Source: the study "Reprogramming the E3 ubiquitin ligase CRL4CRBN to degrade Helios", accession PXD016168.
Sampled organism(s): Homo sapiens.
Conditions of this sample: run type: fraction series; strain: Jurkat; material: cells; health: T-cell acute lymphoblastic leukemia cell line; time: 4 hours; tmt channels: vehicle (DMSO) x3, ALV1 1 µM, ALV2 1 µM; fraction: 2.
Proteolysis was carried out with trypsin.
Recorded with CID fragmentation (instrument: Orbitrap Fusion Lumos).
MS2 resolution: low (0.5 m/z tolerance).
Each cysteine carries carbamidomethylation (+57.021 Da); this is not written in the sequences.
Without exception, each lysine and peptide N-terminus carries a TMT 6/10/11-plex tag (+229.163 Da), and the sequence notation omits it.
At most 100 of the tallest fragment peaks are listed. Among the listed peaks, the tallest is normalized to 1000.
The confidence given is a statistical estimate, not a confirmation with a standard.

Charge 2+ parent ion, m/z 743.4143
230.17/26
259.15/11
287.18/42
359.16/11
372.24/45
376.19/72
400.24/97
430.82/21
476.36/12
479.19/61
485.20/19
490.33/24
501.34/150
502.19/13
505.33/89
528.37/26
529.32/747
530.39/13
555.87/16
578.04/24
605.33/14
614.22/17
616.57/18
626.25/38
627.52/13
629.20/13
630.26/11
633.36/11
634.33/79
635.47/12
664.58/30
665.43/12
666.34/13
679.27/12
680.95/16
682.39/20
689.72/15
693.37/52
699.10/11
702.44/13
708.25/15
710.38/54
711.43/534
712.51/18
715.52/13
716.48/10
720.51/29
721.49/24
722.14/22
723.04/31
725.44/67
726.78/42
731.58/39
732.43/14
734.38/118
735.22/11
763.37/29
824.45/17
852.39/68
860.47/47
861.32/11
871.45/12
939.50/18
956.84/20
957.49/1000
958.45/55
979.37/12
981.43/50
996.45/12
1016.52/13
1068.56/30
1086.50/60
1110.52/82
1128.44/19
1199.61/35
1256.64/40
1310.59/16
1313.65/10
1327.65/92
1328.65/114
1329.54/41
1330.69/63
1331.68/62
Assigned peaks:
* 376.19 = y1 +K
* 505.33 = y2 +E
* 634.33 = y3 +E
* 763.37 = y4 +E
* 860.47 = y5 +P
* 430.82 = y5^2+
* 957.49 = y6 +P
* 479.19 = y6^2+
* 1086.50 = y7 +E
* 1199.61 = y8 +L
* 287.18 = b1 +G
* 400.24 = b2 +L
* 529.32 = b3 +E
* 626.25 = b4 +P
* 852.39 = b6 +PE
* 981.43 = b7 +E
* 1110.52 = b8 +E
* 1068.56 = y7-18
* 372.24 = a2
* 501.34 = a3
* 734.38 = p-18^2+
* 530.39 = b3 isotope
* 635.47 = y3 isotope
* 861.32 = y5 isotope
* 958.45 = y6 isotope
Putative peptide: GLEPPEEEK, probability 0.99
PTMs: only the fixed ones
Elemental formula: C60[13C]8H110N12[15N]2O22
Calculated monoisotopic mass: 1484.8128 Da
Mass error: +0.8 ppm
Intensity explained: 61%
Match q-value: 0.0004
Protein match: DNA (cytosine-5)-methyltransferase 3A (DNMT3A, Q9Y6K1)
Protein positions: 421-429
Measured neutral mass: 1484.814 Da
Order taken from the database: none